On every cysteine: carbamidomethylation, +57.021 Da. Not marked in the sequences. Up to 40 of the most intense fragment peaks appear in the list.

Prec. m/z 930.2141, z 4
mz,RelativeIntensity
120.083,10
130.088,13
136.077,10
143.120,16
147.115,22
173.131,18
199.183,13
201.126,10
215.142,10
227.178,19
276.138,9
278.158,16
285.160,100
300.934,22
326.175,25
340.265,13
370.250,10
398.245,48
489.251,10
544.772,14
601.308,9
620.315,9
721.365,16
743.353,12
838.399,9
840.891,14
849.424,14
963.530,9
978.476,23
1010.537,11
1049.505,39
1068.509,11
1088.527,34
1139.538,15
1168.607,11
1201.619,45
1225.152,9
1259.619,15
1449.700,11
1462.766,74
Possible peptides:
- VGDLHFFSGQIPLDPQTGEMVGETIAEQTDQVMK | 90%
PTMs: none; Monoisotopic mass: 3716.7702 Da; Precursor mass error: +15.3 ppm; Bonds covered: 10 of 33; Neutral mass: 3716.827 Da
Annotation: imm(F) 120.083, y1-NH3 130.088, y1 147.115, y2 278.158, b6-H2O++ 326.175, b10++ 544.772, b11++ 601.308, y5 620.315, y6 721.365, y7 849.424, y8 978.476, y9 1049.505, b10 1088.527, b11 1201.619, y13 1449.700

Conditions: Sample details: material: bacterial cells; medium: meat simulation medium; time: exponential growth phase. Digestion was done with trypsin. Spectra were acquired by HCD fragmentation; the instrument was Q Exactive HF-X.